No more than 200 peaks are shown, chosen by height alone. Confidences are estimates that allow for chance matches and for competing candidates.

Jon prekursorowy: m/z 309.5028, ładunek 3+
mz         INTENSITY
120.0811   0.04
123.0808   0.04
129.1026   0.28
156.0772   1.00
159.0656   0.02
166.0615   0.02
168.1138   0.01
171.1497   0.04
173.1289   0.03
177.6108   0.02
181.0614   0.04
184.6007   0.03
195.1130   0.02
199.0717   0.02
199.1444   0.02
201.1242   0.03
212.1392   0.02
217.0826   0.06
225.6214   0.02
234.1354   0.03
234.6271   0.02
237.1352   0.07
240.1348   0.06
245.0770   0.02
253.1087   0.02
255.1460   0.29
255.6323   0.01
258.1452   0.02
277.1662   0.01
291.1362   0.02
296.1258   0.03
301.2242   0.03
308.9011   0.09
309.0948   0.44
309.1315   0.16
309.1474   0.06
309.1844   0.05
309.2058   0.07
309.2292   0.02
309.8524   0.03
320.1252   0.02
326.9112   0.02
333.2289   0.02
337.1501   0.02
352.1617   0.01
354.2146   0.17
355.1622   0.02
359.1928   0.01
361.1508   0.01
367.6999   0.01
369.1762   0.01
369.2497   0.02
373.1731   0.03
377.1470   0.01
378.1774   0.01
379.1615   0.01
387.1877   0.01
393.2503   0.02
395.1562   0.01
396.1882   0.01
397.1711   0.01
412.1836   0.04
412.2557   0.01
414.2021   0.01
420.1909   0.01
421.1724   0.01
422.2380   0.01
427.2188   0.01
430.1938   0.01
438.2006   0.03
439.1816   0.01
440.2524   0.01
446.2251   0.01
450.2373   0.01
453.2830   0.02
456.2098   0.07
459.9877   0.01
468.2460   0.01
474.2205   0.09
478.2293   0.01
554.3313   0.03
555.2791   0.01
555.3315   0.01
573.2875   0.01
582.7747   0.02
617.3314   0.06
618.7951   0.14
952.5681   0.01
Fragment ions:
m/z 156.0772: y1+
m/z 171.1497: internal-VV-CO
m/z 173.1289: internal-TV-CO
m/z 177.6108: y3++
m/z 199.1444: internal-VV
m/z 201.1242: internal-TV
m/z 217.0826: a2+
m/z 237.1352: y2-H2O+
m/z 240.1348: internal-EK-H2O
m/z 245.0770: b2+
m/z 255.1460: y2+
m/z 258.1452: internal-EK
m/z 354.2146: y3+
m/z 355.1622: b3-H2O+
m/z 359.1928: internal-EKT
m/z 373.1731: b3+
m/z 446.2251: a4+
m/z 453.2830: y4+
m/z 456.2098: b4-H2O+
m/z 474.2205: b4+
m/z 554.3313: y5+
m/z 555.2791: b5-H2O+
m/z 555.3315: y5+ isotope
m/z 573.2875: b5+
Likeliest peptide: DEKTVVVH 0.99
Modified residues: none
Formula: C40H67N11O14
Calculated monoisotopic mass: 925.4869 Da
Intensity explained: 48%
Cleavages seen: 6 of 7
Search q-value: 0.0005
Source protein: Phosphoinositide-3-kinase-interacting protein 1 (PIK3IP1, Q96FE7)
Location: 232-239
Taxon: Homo sapiens
Precursor neutral mass: 925.487 Da

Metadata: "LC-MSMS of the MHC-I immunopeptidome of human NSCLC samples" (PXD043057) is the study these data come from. Organism(s): Homo sapiens. Conditions of this sample: material: lung tumor tissue; clinical group: non-small cell lung carcinoma; extract: MHC class I immunoprecipitation (W6/32), eluted peptides. There was no protease digestion in this experiment. Measurements were performed with orbitrap as the instrument.